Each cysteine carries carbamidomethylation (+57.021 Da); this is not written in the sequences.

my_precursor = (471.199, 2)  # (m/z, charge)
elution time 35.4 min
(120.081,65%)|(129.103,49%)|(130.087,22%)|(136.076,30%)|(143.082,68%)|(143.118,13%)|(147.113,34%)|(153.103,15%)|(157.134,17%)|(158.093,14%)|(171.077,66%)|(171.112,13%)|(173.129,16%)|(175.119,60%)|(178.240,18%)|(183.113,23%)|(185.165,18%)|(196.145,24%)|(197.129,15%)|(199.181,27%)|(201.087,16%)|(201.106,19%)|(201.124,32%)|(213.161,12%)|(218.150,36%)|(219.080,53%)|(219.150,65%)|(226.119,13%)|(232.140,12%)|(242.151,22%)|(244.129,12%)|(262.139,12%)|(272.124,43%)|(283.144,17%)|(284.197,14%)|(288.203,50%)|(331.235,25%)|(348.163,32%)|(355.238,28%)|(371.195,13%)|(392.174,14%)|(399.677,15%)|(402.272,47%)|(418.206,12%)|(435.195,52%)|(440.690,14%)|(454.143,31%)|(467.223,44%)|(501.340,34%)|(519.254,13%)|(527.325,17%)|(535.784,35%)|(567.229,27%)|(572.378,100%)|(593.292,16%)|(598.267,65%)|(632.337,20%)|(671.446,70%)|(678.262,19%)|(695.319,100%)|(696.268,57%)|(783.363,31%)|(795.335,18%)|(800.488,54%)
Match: DMPMYER, good, 90%
Modifications: none | Backbone bonds with an ion: 4 of 6 | Species: Moorella thermoacetica | Residues the ladder does not order: D1-M2, Y5-E6
Fragment annotation: immonium Y at 136.076, y1-NH3 at 158.093, y1 at 175.119, a2 at 219.080, y5²⁺ at 348.163, y3 at 467.223, y4 at 598.267, y5 at 695.319
Probable co-eluting peptide: AAEVAVALAK, 2+, precursor 471.78. Ions: b2 at 143.082, y1 at 147.113, y2 at 218.150, b3 at 272.124, y3 at 331.235, b4 at 371.195, y4 at 402.272, y5 at 501.340, y6 at 572.378, y7 at 671.446, y8 at 800.488

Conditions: The sample is from Moorella thermoacetica ATCC 39073. The sample: strain: ATCC 39073. The digestion used trypsin. MS instrument: Orbitrap Fusion Lumos | fragmentation: HCD.